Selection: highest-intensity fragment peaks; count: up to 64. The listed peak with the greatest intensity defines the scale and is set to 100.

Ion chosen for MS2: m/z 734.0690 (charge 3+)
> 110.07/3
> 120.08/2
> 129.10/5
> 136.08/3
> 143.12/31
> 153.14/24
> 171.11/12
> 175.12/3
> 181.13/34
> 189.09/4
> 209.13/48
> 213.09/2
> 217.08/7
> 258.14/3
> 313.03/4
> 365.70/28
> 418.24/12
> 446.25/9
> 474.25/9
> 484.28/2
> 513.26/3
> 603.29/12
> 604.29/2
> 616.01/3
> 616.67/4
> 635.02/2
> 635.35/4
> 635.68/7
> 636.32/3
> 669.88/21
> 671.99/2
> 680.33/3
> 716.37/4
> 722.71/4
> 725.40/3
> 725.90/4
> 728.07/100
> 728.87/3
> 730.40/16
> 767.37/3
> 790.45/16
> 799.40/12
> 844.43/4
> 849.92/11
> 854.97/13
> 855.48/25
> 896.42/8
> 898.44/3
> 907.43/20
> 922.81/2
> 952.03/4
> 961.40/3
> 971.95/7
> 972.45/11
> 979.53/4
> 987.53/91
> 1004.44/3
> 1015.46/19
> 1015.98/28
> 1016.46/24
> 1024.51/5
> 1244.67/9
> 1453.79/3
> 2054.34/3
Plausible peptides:
1. [Acetyl]-LAAGHELQPLAIVDQRPSSR (90%)
Error: +4.2 ppm; Matched intensity: 51%; Neutral mass: 2199.185 Da
Peaks accounted for: 175.12 (y1) | 730.40 (y6) | 365.70 (y6^2+) | 669.88 (y12^2+) | 790.45 (y14^2+) | 854.97 (y15^2+) | 987.53 (y18^2+) | 725.40 (y13-NH3^2+) | 209.13 (b2-H2O) | 474.25 (b5-H2O) | 603.29 (b6-H2O) | 844.43 (b8-H2O) | 728.07 (p-H2O^3+) | 110.07 (imm. H) | 725.90 (y13-NH3^2+ M+1) | 855.48 (y15^2+ M+1)

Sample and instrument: The biological source of the sample is Homo sapiens. Enzyme: trypsin. Precursors were fragmented using HCD.